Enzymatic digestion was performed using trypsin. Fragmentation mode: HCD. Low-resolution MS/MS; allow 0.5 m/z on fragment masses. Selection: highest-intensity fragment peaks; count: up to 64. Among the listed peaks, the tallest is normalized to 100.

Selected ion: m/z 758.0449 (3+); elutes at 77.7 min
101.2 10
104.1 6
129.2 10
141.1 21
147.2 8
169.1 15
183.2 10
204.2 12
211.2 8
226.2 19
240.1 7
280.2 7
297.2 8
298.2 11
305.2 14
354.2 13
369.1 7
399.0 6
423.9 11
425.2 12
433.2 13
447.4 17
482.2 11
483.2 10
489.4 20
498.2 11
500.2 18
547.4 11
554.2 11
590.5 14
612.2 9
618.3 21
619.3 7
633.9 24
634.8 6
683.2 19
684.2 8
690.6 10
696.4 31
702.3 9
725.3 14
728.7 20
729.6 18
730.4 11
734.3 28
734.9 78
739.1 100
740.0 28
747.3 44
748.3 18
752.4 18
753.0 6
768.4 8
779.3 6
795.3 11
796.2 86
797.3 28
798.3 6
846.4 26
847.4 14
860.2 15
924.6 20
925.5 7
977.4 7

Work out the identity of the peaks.
147.2: y1
204.2: y2
305.2: y3
433.2: y4
618.3: y5
747.3: y6
846.4: y7
423.9: y7²⁺
977.4: y8
489.4: y8²⁺
633.9: y11²⁺
690.6: y12²⁺
739.1: y13²⁺
795.3: y14²⁺
860.2: y15²⁺
924.6: y16²⁺
702.3: y18³⁺
169.1: b2
297.2: b3
425.2: b4
554.2: b5
683.2: b6
796.2: b7
547.4: b10²⁺
280.2: b3-NH3
779.3: b7-NH3
141.1: a2
768.4: a7
104.1: immonium M
619.3: y5 M+1
684.2: b6 M+1
748.3: y6 M+1
797.3: b7 M+1
847.4: y7 M+1

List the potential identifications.
  APQQEELPLSSDMVEK(cam)QTGK	0.90